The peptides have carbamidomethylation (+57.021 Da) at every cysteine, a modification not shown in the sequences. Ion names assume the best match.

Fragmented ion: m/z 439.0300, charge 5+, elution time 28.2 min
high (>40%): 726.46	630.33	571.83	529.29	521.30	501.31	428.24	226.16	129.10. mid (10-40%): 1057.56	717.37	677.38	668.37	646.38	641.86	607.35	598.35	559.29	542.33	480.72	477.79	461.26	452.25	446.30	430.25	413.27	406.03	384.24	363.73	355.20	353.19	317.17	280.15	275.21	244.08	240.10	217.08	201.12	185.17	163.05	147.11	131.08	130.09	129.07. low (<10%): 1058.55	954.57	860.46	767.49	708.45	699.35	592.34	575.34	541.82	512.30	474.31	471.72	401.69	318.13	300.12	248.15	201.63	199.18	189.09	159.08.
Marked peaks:
y1: 147.11
y2: 275.21
y4: 501.31
y6: 726.46
y6(2+): 363.73
y7(2+): 413.27
y8: 954.57
y8(2+): 477.79
y9(2+): 521.30
y10(2+): 571.83
y11(2+): 607.35
y1-H2O: 129.10
y1-NH3: 130.09
y6-H2O: 708.45
y9-H2O(2+): 512.30
y11-H2O(2+): 598.35
y13-H2O(2+): 677.38
b7-H2O(2+): 401.69
b9-H2O(2+): 480.72
internal TSE-H2O: 300.12
internal TSE: 318.13
internal KPE: 355.20
internal PKPE: 452.25
ID: MKLEASCGTATSEVPKPEKK
Probability: 0.90
Could also be: n/a
Modifications: only the fixed ones | Formula: C92H159N25O32S2 | Calculated monoisotopic mass: 2190.1024 Da | Intensity explained: 48% | Protein's organism: Homo sapiens | Neutral mass: 2190.114 Da

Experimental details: Species sampled: Homo sapiens. Peptides were generated by digestion with trypsin. The peptide ions were fragmented by HCD.